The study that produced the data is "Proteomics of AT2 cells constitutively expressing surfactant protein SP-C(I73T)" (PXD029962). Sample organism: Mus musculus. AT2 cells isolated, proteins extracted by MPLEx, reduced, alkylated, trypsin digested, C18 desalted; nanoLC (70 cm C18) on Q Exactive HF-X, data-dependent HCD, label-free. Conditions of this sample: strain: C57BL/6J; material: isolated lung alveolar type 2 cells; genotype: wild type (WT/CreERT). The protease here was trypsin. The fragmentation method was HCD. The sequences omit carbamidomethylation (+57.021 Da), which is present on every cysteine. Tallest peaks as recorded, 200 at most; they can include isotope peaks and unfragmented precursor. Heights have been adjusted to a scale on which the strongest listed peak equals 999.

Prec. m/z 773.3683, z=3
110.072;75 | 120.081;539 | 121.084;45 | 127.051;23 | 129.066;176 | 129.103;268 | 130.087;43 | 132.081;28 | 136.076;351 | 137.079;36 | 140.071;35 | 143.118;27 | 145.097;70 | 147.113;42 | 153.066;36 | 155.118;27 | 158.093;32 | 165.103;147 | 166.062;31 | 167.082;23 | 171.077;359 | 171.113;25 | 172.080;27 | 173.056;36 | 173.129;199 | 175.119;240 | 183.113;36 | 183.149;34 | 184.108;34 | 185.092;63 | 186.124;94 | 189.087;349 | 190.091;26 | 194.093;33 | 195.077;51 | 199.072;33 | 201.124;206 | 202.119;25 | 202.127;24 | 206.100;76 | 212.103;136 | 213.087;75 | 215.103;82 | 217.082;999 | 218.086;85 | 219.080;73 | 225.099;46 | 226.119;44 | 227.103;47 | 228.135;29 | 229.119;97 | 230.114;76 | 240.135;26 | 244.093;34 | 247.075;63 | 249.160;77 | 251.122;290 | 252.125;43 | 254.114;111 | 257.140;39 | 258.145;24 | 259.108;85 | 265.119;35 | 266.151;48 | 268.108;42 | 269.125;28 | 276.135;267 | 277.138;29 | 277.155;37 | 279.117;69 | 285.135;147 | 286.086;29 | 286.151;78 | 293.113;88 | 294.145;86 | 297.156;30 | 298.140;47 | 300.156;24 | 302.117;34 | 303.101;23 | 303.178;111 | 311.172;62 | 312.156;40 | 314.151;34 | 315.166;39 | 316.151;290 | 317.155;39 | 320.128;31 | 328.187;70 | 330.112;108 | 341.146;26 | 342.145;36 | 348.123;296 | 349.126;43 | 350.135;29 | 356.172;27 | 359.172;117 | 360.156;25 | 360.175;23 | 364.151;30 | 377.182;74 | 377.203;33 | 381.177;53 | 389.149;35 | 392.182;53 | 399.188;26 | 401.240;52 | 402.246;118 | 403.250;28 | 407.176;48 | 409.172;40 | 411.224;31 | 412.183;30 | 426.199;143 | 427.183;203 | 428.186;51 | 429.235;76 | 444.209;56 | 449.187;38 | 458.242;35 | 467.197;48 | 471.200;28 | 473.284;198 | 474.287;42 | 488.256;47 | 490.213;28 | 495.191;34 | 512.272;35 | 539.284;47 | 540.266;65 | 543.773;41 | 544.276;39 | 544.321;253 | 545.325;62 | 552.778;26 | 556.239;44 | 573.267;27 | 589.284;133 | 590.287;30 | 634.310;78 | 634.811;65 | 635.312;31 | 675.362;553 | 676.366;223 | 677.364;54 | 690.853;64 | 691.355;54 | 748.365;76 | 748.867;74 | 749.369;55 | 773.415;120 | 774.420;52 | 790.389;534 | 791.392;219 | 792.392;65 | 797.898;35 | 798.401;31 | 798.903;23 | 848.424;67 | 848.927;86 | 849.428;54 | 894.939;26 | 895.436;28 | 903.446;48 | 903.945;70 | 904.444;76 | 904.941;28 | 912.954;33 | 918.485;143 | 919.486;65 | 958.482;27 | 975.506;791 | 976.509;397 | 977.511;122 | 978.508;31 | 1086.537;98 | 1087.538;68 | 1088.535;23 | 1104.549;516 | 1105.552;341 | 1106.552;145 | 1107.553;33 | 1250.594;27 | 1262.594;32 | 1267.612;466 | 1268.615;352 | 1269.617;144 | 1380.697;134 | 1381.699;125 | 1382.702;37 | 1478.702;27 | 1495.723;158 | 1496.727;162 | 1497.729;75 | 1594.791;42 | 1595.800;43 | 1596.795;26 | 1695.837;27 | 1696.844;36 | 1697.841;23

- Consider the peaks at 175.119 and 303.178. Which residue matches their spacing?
  The gap comes to 128.059. The residue that fits is glutamine (Q), residue mass 128.059.

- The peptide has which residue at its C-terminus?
  Arginine, symbol R.

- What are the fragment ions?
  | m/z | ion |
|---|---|
| 175.12 | y1 +R |
| 303.18 | y2 +Q |
| 402.25 | y3 +V |
| 473.28 | y4 +A |
| 544.32 | y5 +A |
| 675.36 | y6 +M |
| 790.39 | y7 +D |
| 918.49 | y8 +K |
| 975.51 | y9 +G |
| 488.26 | y9(2+) |
| 1104.55 | y10 +E |
| 552.78 | y10(2+) |
| 1267.61 | y11 +Y |
| 634.31 | y11(2+) |
| 1380.70 | y12 +L |
| 690.85 | y12(2+) |
| 1495.72 | y13 +D |
| 748.37 | y13(2+) |
| 1594.79 | y14 +V |
| 797.90 | y14(2+) |
| 1695.84 | y15 +T |
| 848.42 | y15(2+) |
| 217.08 | b2 +TD |
| 348.12 | b3 +M |
| 495.19 | b4 +F |
| 158.09 | y1-NH3 |
| 286.15 | y2-NH3 |
| 958.48 | y9-NH3 |
| 1086.54 | y10-H2O |
| 543.77 | y10-H2O(2+) |
| 1250.59 | y11-NH3 |
| 1478.70 | y13-NH3 |
| 903.45 | y16-H2O(2+) |
| 903.95 | y16-NH3(2+) |
| 199.07 | b2-H2O |
| 330.11 | b3-H2O |
| 189.09 | a2 |
| 320.13 | a3 |
| 467.20 | a4 |
| 143.12 | int AV-CO |
| 171.11 | int AV |
| 173.13 | int TV-CO |
| 183.11 | int TV-H2O |
| 186.12 | int GK |
| 201.12 | int TV |
| 202.12 | int QT-CO |
| 212.10 | int QT-H2O |
| 215.10 | int VD |
| 219.08 | int DM-CO |
| 228.14 | int VQ |
| 229.12 | int DL |
| 230.11 | int QT |
| 247.08 | int DM |
| 249.16 | int LY-CO |
| 251.12 | int MF-CO |
| 265.12 | int YE-CO |
| 276.14 | int FQ |
| 277.16 | int LY |
| 279.12 | int MF |
| 293.11 | int YE |
| 297.16 | int EGK-H2O |
| 298.14 | int TVD-H2O |
| 315.17 | int EGK |
| 316.15 | int TVD |
| 328.19 | int VDL |
| 350.14 | int YEG |
| 359.17 | int FQT-H2O |
| 377.18 | int FQT |
| 389.15 | int DMAA |
| 392.18 | int DLY |
| 407.18 | int MFQ |
| 429.24 | int TVDL |
| 444.21 | int QTVD |
| 120.08 | immonium F |
| 136.08 | immonium Y |
| 121.08 | immonium F 13C |
| 137.08 | immonium Y 13C |
| 190.09 | a2 13C |
| 202.13 | int TV 13C |
| 218.09 | b2 13C |
| 252.13 | int MF-CO 13C |
| 277.14 | int FQ 13C |
| 317.16 | int TVD 13C |
| 349.13 | b3 13C |
| 360.18 | int FQT-H2O 13C |
| 403.25 | y3 13C |
| 474.29 | y4 13C |
| 544.28 | y10-H2O(2+) 13C |
| 545.33 | y5 13C |
| 634.81 | y11(2+) 13C |
| 635.31 | y11(2+) 13C2 |
| 676.37 | y6 13C |
| 677.36 | y6 13C2 |
| 691.36 | y12(2+) 13C |
| 748.87 | y13(2+) 13C |
| 749.37 | y13(2+) 13C2 |
| 791.39 | y7 13C |
| 792.39 | y7 13C2 |
| 798.40 | y14(2+) 13C |
| 798.90 | y14(2+) 13C2 |
| 848.93 | y15(2+) 13C |
| 849.43 | y15(2+) 13C2 |
| 904.44 | y16-NH3(2+) 13C |
| 904.94 | y16-NH3(2+) 13C2 |
| 919.49 | y8 13C |
| 976.51 | y9 13C |
| 977.51 | y9 13C2 |
| 978.51 | y9 13C3 |
| 1087.54 | y10-H2O 13C |
| 1088.54 | y10-H2O 13C2 |
| 1105.55 | y10 13C |
| 1106.55 | y10 13C2 |
| 1107.55 | y10 13C3 |
| 1268.62 | y11 13C |
| 1269.62 | y11 13C2 |
| 1381.70 | y12 13C |
| 1382.70 | y12 13C2 |
| 1496.73 | y13 13C |
| 1497.73 | y13 13C2 |
| 1595.80 | y14 13C |
| 1596.80 | y14 13C2 |
| 1696.84 | y15 13C |
| 1697.84 | y15 13C2 |

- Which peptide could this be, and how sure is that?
  TDMFQTVDLYEGKDMAAVQR (confidence 0.99)

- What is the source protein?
  Transgelin (Tagln, P37804), residues 109 to 128.